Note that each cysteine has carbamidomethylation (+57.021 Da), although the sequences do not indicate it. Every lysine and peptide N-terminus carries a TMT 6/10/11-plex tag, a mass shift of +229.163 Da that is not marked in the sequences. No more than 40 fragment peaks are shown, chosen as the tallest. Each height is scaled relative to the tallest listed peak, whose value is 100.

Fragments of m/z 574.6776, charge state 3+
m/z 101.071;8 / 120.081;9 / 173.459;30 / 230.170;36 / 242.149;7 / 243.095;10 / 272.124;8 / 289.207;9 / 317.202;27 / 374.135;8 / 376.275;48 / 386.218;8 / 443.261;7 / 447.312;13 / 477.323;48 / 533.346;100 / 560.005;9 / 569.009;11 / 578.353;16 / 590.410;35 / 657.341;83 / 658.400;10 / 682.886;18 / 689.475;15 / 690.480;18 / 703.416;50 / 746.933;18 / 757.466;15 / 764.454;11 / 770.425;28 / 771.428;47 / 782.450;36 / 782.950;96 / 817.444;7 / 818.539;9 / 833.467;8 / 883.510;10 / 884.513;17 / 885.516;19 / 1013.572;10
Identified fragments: none made
Assignment: unknown
Neutral mass: 1721.011 Da

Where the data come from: Organism of origin: Homo sapiens. Conditions of this sample: material: sperm from semen; clinical group: normal. Digestion was done with trypsin. Tandem mass spectra were obtained on Orbitrap Fusion by means of HCD fragmentation.